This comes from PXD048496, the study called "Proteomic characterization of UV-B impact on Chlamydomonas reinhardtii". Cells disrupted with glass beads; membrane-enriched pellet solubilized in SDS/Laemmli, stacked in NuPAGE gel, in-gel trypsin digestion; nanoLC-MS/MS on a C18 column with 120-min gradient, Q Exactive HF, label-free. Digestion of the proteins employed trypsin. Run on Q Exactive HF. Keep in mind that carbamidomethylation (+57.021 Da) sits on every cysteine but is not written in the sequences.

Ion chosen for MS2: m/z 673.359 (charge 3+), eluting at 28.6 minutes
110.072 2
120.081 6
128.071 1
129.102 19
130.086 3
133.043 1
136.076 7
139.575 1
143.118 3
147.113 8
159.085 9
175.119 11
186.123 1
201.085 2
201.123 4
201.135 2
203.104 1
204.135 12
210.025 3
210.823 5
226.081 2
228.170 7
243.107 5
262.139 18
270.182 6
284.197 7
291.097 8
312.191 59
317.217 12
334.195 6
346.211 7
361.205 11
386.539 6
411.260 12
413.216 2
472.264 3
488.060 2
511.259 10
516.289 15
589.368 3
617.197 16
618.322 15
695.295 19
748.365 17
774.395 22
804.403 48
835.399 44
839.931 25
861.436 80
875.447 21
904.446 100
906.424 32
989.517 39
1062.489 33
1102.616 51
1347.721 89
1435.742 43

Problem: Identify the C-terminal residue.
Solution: Lysine, K.

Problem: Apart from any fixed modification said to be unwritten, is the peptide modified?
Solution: No reportable modification.

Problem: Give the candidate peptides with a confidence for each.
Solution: {"VGLANQTTMLKGETEQIGK": "99%"}

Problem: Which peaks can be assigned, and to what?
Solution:
129.102 a2
130.086 y1-NH3
147.113 y1
186.123 y2-H2O
204.135 y2
270.182 b3
317.217 y3
804.403 y7
861.436 y8
989.517 y9
1102.616 y10
1435.742 y13

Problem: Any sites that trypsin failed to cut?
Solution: 1, after K11.